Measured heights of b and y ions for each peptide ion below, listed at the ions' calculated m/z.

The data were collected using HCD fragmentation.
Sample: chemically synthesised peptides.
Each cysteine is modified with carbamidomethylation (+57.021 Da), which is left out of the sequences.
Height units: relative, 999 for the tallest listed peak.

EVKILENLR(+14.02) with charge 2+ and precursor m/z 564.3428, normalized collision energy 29
189.1346; 70 y1 | 229.1183; 60 b2 | 302.2187; 60 y2 | 357.2133; 70 b3 | 416.2616; 120 y3 | 450.2873; 629 y7^2+
470.2973; 160 b4 | 499.8215; 140 y8^2+ | 545.3042; 310 y4 | 583.3813; 30 b5 | 658.3882; 999 y5 | 771.4723; 699 y6
899.5673; 190 y7

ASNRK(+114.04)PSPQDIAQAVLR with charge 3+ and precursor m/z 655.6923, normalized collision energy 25
159.0764; 50 b2 | 175.1190; 90 y1 | 288.2030; 60 y2 | 336.1828; 50 b5^2+ | 384.7092; 70 b6^2+ | 387.2714; 90 y3
428.2252; 490 b7^2+ | 429.2205; 110 b4 | 458.3085; 210 y4 | 476.7516; 100 b8^2+ | 540.7809; 280 b9^2+ | 555.8170; 749 y10^2+
586.3671; 400 y5 | 598.2944; 460 b10^2+ | 647.8593; 170 y12^2+ | 654.8364; 430 b11^2+ | 657.4042; 999 y6 | 671.3583; 240 b5
690.3549; 190 b12^2+ | 754.3842; 70 b13^2+ | 768.9283; 40 y13^2+ | 770.4883; 320 y7 | 789.9028; 70 b14^2+ | 839.4370; 70 b15^2+
846.9788; 60 y14^2+ | 855.4431; 480 b7 | 885.5153; 539 y8 | 904.0003; 80 y15^2+ | 1013.5738; 120 y9 | 1110.6266; 250 y10
1195.5814; 40 b10 | 1294.7114; 30 y12

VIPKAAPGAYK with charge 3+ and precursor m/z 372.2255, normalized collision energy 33
147.1128; 310 y1 | 213.1598; 130 b2 | 268.1474; 90 y5^2+ | 310.1761; 270 y2 | 381.2133; 60 y3 | 403.2320; 100 y8^2+
438.2347; 160 y4 | 451.7584; 130 y9^2+ | 535.2875; 999 y5 | 606.3246; 230 y6 | 677.3617; 579 y7 | 805.4567; 280 y8
902.5094; 30 y9

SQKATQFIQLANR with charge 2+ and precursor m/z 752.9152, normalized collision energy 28
175.1190; 90 y1 | 216.0979; 500 b2 | 289.1619; 110 y2 | 344.1928; 160 b3 | 360.1990; 230 y3 | 415.2299; 490 b4
473.2831; 190 y4 | 516.2776; 140 b5 | 601.3416; 340 y5 | 644.3362; 110 b6 | 645.3699; 999 y11^2+ | 709.3992; 50 y12^2+
714.4257; 330 y6 | 791.4046; 70 b7 | 861.4941; 490 y7 | 904.4887; 80 b8 | 989.5527; 400 y8 | 1032.5472; 50 b9
1090.6003; 869 y9 | 1145.6313; 50 b10 | 1161.6375; 889 y10 | 1216.6685; 10 b11 | 1289.7324; 250 y11 | 1330.7114; 20 b12

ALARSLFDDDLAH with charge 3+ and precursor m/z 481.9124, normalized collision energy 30
156.0768; 999 y1 | 185.1284; 210 b2 | 227.1139; 330 y2 | 228.1161; 20 y4^2+ | 340.1979; 130 y3 | 412.2667; 40 b4
416.6772; 30 y7^2+ | 455.2249; 160 y4 | 499.2987; 100 b5 | 570.2518; 240 y5 | 594.7858; 40 y10^2+ | 612.3828; 509 b6
630.3044; 889 y11^2+ | 685.2787; 380 y6 | 686.8464; 190 y12^2+ | 832.3472; 110 y7 | 874.4781; 40 b8 | 1032.4633; 20 y9
1104.5320; 250 b10 | 1217.6161; 30 b11

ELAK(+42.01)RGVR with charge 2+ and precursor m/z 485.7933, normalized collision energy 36
175.1190; 839 y1 | 243.1339; 280 b2 | 244.1586; 20 y4^2+ | 274.1874; 60 y2 | 320.6925; 130 b5^2+ | 329.2114; 70 y5^2+
331.2088; 559 y3 | 364.7299; 140 y6^2+ | 421.2720; 999 y7^2+ | 484.2766; 30 b4 | 487.3099; 20 y4 | 640.3777; 739 b5
657.4155; 20 y5 | 697.3992; 140 b6 | 728.4526; 80 y6 | 796.4676; 230 b7

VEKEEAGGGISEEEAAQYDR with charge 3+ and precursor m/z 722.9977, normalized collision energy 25
175.1190; 40 y1 | 229.1183; 20 b2 | 290.1459; 30 y2 | 326.6561; 10 y5^2+ | 429.2036; 10 b9^2+ | 453.2092; 90 y3
529.2617; 20 b11^2+ | 581.2678; 100 y4 | 593.7830; 20 b12^2+ | 599.2546; 10 y10^2+ | 615.2985; 30 b5 | 652.3049; 200 y5
658.3043; 40 b13^2+ | 686.3356; 30 b6 | 722.8256; 509 b14^2+ | 723.3420; 999 y6 | 743.3570; 10 b7 | 758.3441; 30 b15^2+
793.8627; 20 b16^2+ | 800.3785; 10 b8 | 852.3846; 120 y7 | 857.4000; 70 b9 | 969.9374; 20 y18^2+ | 970.4840; 80 b10
981.4272; 90 y8 | 1057.5160; 20 b11 | 1110.4698; 40 y9 | 1186.5586; 20 b12 | 1197.5018; 90 y10 | 1315.6012; 20 b13

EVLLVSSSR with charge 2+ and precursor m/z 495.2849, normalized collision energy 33
175.1190; 70 y1 | 229.1183; 420 b2 | 262.1510; 20 y2 | 342.2024; 180 b3 | 349.1830; 80 y3 | 436.2150; 769 y4
455.2864; 30 b4 | 535.2834; 999 y5 | 648.3675; 569 y6 | 761.4516; 450 y7

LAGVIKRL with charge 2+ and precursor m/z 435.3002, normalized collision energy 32
132.1019; 70 y1 | 185.1284; 280 b2 | 242.1499; 210 b3 | 265.1947; 70 y4^2+ | 288.2030; 80 y2 | 314.7289; 70 y5^2+
341.2183; 40 b4 | 343.2396; 460 y6^2+ | 369.7529; 20 b7^2+ | 378.7581; 649 y7^2+ | 416.2980; 350 y3 | 529.3820; 679 y4
628.4504; 130 y5 | 685.4719; 999 y6 | 756.5090; 669 y7

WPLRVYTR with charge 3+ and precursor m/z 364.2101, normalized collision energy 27
175.1190; 30 y1 | 276.1666; 10 y2 | 347.7034; 20 y5^2+ | 404.2454; 50 y6^2+ | 439.2299; 20 y3 | 452.7718; 999 y7^2+
538.2984; 30 y4

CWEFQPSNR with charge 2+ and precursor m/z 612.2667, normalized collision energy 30
175.1190; 70 y1 | 347.1172; 420 b2 | 376.1939; 50 y3 | 473.2467; 979 y4 | 476.1598; 380 b3 | 601.3052; 320 y5
623.2283; 90 b4 | 748.3737; 769 y6 | 877.4163; 999 y7 | 1063.4956; 60 y8